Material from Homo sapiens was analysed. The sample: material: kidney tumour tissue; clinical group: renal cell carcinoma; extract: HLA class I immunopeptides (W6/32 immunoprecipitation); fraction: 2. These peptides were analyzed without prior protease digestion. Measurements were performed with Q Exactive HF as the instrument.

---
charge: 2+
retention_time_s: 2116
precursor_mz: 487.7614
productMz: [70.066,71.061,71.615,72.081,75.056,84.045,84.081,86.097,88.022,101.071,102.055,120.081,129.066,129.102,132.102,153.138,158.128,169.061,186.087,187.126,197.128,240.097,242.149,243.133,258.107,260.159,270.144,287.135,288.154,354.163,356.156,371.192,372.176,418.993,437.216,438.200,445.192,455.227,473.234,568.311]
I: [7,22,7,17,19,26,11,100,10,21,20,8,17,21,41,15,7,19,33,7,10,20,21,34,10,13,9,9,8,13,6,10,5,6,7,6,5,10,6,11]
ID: GQTSVIEQI 0.99
PTMs: none | Formula: C41H71N11O16 | Monoisotopic mass: 973.5080 Da | Matched intensity: 69% | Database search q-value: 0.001 | Protein: Nuclear factor NF-kappa-B p100 subunit (NFKB2, Q00653) | Protein's organism: Homo sapiens | Observed mass: 973.508 Da | Residues whose order the peaks leave open: G1-Q2, S4-V5, I6-E7
Peak labels:
72.081 Imm-V
84.045 Imm-E-H2O
86.097 Imm-L/I
101.071 Imm-Q
102.055 Imm-E
132.102 y1+
169.061 b2-NH3+
186.087 b2+
240.097 EQ-H2O internal
242.149 y2-H2O+
243.133 y2-NH3+
258.107 EQ internal
260.159 y2+
270.144 TSV-H2O internal
287.135 b3+
288.154 TSV internal
356.156 b4-H2O+
371.192 y3-H2O+
372.176 y3-NH3+
455.227 b5-H2O+
473.234 b5+
568.311 b6-H2O+